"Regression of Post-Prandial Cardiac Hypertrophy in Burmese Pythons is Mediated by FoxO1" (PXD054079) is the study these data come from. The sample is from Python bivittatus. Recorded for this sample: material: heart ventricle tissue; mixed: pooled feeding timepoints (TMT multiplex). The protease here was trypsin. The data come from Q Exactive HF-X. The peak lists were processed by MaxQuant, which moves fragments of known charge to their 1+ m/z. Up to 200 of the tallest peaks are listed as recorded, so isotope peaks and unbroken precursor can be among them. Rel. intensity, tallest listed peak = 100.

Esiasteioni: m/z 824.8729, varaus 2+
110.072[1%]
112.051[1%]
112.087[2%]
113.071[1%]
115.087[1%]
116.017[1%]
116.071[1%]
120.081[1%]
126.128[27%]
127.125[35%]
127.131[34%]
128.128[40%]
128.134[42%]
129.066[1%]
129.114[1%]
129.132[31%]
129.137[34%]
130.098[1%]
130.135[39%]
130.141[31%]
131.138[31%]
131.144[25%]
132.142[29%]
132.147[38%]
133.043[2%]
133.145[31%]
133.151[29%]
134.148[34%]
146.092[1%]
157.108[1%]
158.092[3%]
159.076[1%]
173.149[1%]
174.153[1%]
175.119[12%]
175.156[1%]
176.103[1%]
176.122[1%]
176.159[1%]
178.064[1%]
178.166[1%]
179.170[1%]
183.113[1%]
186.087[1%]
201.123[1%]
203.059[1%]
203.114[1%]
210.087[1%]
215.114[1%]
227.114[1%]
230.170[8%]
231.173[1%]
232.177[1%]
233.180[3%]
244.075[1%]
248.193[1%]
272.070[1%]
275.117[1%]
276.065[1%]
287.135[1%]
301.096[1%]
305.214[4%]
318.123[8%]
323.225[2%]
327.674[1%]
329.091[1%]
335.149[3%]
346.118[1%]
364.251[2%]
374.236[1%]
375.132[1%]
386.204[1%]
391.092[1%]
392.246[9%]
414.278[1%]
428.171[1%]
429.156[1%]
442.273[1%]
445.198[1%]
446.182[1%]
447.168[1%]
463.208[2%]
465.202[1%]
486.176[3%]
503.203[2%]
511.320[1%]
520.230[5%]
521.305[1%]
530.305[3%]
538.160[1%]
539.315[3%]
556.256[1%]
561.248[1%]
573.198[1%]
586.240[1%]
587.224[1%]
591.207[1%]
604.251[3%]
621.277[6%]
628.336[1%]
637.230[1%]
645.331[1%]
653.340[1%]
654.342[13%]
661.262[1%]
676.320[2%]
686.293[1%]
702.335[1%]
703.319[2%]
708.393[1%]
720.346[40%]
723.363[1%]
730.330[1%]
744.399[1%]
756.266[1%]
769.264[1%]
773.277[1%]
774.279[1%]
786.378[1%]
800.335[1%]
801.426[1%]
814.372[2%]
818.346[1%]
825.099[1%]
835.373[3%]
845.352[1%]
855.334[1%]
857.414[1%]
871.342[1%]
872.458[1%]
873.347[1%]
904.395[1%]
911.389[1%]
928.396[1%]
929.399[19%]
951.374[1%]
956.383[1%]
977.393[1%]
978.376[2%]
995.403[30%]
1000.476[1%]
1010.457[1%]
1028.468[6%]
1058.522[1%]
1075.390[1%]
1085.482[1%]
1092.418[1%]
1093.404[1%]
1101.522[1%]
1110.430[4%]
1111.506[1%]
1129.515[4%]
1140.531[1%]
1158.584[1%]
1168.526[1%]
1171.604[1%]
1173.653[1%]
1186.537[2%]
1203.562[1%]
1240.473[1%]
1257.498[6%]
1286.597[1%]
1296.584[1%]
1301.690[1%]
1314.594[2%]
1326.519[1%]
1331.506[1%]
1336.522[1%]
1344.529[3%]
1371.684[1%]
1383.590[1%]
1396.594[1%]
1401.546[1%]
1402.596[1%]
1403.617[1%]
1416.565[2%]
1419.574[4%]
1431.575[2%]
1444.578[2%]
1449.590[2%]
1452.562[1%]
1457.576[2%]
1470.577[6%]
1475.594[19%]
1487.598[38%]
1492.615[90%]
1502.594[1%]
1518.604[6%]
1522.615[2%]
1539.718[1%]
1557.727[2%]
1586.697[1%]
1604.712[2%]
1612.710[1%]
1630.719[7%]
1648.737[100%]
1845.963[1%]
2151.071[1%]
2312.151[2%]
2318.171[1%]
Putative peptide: [TMTpro]-SFDC[Carbamidomethyl]DVTGQC[Carbamidomethyl]R
Conf.: very high
Not ruled out: none in contention
PTMs: a TMTpro tag on the N-terminus, carbamidomethylation on C4 and carbamidomethylation on C10
Theoretical neutral mass: 1647.7306 Da
Intensity explained: 76%
Bonds covered: 10 of 10
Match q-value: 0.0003
From protein: Laminin subunit alpha-2 (LAMA2, A0A9F5ICV6)
Position in protein: 435-445
Organism: Python bivittatus
Order taken from the database: none
Fragment ions: [(175.119, "y1"), (335.149, "y2"), (463.208, "y3"), (520.230, "y4"), (621.277, "y5"), (720.346, "y6"), (835.373, "y7"), (995.403, "y8"), (1110.430, "y9"), (1257.498, "y10"), (392.246, "b1"), (539.315, "b2"), (654.342, "b3"), (814.372, "b4"), (929.399, "b5"), (1028.468, "b6"), (1129.515, "b7"), (1186.537, "b8"), (1314.594, "b9"), (157.108, "y1-H2O"), (158.092, "y1-NH3"), (318.123, "y2-NH3"), (445.198, "y3-H2O"), (446.182, "y3-NH3"), (503.203, "y4-NH3"), (604.251, "y5-NH3"), (702.335, "y6-H2O"), (703.319, "y6-NH3"), (818.346, "y7-NH3"), (977.393, "y8-H2O"), (978.376, "y8-NH3"), (1092.418, "y9-H2O"), (1093.404, "y9-NH3"), (1240.473, "y10-NH3"), (521.305, "b2-H2O"), (911.389, "b5-H2O"), (1010.457, "b6-H2O"), (1111.506, "b7-H2O"), (1168.526, "b8-H2O"), (1296.584, "b9-H2O"), (364.251, "a1"), (511.320, "a2"), (786.378, "a4"), (1000.476, "a6"), (1101.522, "a7"), (1286.597, "a9"), (1648.737, "precursor"), (287.135, "TGQ internal"), (346.118, "GQC[Carbamidomethyl] internal"), (375.132, "C[Carbamidomethyl]DV internal"), (386.204, "VTGQ internal"), (391.092, "DC[Carbamidomethyl]D internal"), (447.168, "TGQC[Carbamidomethyl] internal"), (538.160, "FDC[Carbamidomethyl]D internal"), (112.087, "immonium R-NH3"), (120.081, "immonium F"), (129.114, "immonium R"), (133.043, "immonium C(cam)"), (305.214, "whole tag"), (126.128, "tag reporter"), (127.125, "tag reporter"), (127.131, "tag reporter"), (128.128, "tag reporter"), (128.134, "tag reporter"), (129.132, "tag reporter"), (129.137, "tag reporter"), (130.135, "tag reporter"), (130.141, "tag reporter"), (131.138, "tag reporter"), (131.144, "tag reporter"), (132.142, "tag reporter"), (132.147, "tag reporter"), (133.145, "tag reporter"), (133.151, "tag reporter"), (134.148, "tag reporter"), (176.122, "y1 iso1")]